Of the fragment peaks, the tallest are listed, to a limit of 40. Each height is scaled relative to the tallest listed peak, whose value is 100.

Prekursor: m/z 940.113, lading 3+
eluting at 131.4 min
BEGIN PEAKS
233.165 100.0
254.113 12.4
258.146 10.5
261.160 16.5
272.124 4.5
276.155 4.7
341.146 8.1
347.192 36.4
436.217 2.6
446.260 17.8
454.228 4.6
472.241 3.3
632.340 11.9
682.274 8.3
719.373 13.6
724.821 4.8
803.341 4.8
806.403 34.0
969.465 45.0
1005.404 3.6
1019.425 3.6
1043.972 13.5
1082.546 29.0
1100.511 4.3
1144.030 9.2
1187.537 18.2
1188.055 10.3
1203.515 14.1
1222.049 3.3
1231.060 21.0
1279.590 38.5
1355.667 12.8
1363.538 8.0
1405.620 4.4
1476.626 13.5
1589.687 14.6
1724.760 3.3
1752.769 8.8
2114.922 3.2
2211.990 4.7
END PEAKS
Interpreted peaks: 276.155 y2; 347.192 y3; 446.260 y4; 632.340 y5; 719.373 y6; 806.403 y7; 969.465 y8; 1082.546 y9; 1355.667 y11; 1043.972 y17++; 1100.511 y18++; 1144.030 y19++; 1187.537 y20++; 1231.060 y21++; 1279.590 y22++; 261.160 b2; 258.146 y2-H2O; 1222.049 y21-H2O++; 803.341 b14-H2O++; 233.165 a2; 254.113 internal-PSS-H2O; 272.124 internal-PSS; 472.241 internal-PSSSL
Top candidate: FIPSSSLSEDREDC(+57.02)ILYSSWVAEK
Match probability: 0.99
Next best: none close
Modifications: carbamidomethylation on C14
Formula: C124H188N30O43S
Calculated mass: 2817.3167 Da
Matched intensity: 79%
Backbone bonds with an ion: 15 of 23
Measured neutral mass: 2817.317 Da

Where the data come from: For digestion, trypsin was used. Spectra were acquired on Q Exactive Plus.